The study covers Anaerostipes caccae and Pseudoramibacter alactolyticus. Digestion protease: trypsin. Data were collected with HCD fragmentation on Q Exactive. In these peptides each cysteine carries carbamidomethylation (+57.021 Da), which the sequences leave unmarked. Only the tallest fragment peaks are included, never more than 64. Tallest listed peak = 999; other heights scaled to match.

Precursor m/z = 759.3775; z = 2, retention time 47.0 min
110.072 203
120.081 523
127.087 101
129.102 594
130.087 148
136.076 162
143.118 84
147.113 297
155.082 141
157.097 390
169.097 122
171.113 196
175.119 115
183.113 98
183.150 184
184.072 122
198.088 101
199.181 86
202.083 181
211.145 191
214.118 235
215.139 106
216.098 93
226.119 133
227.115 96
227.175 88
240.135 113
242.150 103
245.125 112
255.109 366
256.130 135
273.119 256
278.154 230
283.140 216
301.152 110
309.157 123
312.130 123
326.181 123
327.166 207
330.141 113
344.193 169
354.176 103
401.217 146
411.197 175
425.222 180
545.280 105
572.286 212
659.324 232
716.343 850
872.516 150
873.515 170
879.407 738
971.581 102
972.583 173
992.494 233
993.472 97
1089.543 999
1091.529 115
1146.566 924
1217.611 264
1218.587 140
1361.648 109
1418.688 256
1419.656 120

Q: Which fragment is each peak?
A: F immonium (120.081); internal GP-CO (127.087); a2 (129.102); y1-NH3 (130.087); Y immonium (136.076); y1 (147.113); internal GP (155.082); b2 (157.097); internal PL-CO (183.150); internal GGS-H2O (184.072); internal GSA-H2O (198.088); internal GGS (202.083); internal PL (211.145); b3 (214.118); internal GSA (216.098); internal AGP (226.119); internal GGSA (273.119); y2 (278.154); b4-H2O (283.140); b4 (301.152); b5-H2O (354.176); b6-H2O (411.197); y3 (425.222); y9++ (545.280); y4 (572.286); y5 (659.324); y6 (716.343); y7 (879.407); y8 (992.494); y9 (1089.543); y10 (1146.566); y11 (1217.611); y13 (1361.648); y14 (1418.688)

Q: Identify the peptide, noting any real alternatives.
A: VGGSAGPLYGSFFMK
Confidence: 0.99

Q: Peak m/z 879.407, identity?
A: Identity of m/z 879.407: y7 - the last 7 residues (YGSFFMK), charge 1+.

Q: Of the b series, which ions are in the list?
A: b2, b3 and b4.

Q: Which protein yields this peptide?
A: phosphoenolpyruvate--glycerone phosphotransferase (dhaL, E6MG44, Pseudoramibacter alactolyticus), residues 78 to 92.